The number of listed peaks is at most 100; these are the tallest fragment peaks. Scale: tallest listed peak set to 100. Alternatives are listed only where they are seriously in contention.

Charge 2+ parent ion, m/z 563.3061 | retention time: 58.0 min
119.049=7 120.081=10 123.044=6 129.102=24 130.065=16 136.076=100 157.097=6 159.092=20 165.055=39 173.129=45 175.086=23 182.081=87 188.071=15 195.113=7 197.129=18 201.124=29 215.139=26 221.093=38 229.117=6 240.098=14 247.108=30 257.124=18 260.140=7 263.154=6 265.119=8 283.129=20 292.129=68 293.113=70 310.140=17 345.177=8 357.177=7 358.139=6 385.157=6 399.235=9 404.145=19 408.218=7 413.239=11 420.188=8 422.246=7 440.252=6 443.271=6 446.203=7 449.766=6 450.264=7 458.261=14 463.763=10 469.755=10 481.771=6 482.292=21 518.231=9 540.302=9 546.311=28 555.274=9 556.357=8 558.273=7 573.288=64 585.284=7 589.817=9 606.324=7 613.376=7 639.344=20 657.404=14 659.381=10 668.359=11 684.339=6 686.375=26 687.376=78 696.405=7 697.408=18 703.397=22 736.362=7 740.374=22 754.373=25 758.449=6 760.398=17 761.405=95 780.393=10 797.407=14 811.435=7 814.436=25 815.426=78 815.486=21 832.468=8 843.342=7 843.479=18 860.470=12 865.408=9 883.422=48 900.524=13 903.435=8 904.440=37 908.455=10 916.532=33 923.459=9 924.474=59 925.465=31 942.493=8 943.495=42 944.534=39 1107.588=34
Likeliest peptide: GTRKLTWTY
Assignment confidence: near certain
Calculated monoisotopic mass: 1124.5978 Da
Intensity explained: 20%
Bonds covered: 6 of 8
Species: Homo sapiens
Annotated peaks: Y immonium 136.076; y(1) 182.081; b(8) 944.534; a(8) 916.532; a(7) 815.486; y(2) 283.129; W immonium 159.092; b(7) 843.479; b(6) 657.404; b(7)-H2O^2 413.239; b(8)-H2O^2 463.763; y(2)-H2O 265.119; b(5) 556.357; b(7)^2 422.246; y(6) 811.435; b(4) 443.271
Probable second peptide in the scan: KTDLDLQQY (2+, m/z 562.29): y(2) 310.140; b(3) 345.177; b(4) 458.261; b(5) 573.288; b(6) 686.375; b(7) 814.436; b(8) 942.493

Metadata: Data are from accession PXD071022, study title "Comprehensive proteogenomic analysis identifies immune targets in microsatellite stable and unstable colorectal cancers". The biological material was derived from Homo sapiens. Sample conditions: material: primary tumor tissue (colon); clinical group: colorectal adenocarcinoma; extract: HLA class I peptides (W6/32 immunoprecipitation). No digest: the peptides were measured without adding a protease. Measured on Orbitrap Ascend.